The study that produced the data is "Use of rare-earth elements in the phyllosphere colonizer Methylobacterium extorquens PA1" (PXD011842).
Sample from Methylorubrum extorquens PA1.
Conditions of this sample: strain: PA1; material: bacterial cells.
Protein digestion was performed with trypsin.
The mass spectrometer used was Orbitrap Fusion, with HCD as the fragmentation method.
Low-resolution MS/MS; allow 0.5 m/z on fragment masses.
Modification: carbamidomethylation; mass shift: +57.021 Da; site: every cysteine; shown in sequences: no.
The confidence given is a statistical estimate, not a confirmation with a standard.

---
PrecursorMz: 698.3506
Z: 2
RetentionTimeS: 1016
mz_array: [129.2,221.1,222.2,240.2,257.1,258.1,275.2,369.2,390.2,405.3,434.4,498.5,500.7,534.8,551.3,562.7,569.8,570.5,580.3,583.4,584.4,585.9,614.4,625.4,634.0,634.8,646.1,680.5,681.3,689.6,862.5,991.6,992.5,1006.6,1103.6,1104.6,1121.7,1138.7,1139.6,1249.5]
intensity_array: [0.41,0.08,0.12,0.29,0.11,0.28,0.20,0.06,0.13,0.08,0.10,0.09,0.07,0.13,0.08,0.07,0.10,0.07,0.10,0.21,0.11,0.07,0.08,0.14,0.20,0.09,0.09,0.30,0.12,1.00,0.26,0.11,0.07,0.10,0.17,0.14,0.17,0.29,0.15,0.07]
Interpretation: EKFEACLKDQK (0.99)
Mods: only the fixed ones; Molecular formula: C60H98N16O20S; Theoretical neutral mass: 1394.6864 Da; Precursor error: +0.2 ppm; Explained intensity: 68%; Bond coverage: 7 of 10; Precursor neutral mass: 1394.687 Da; Order not fixed by the main ion series: A5-K8
Labelled peaks:
y2	275.2
y3	390.2
y7	862.5
y8	991.6
y9	1138.7
y9^2	569.8
y10^2	634.0
b2	258.1
b3	405.3
b8	1006.6
b9	1121.7
b10	1249.5
y1-18	129.2
y2-18	257.1
y5-17	614.4
b2-18	240.2
b9-18	1103.6
p-18^2	689.6
y8 iso1	992.5
b9-18 iso1	1104.6
y9 iso1	1139.6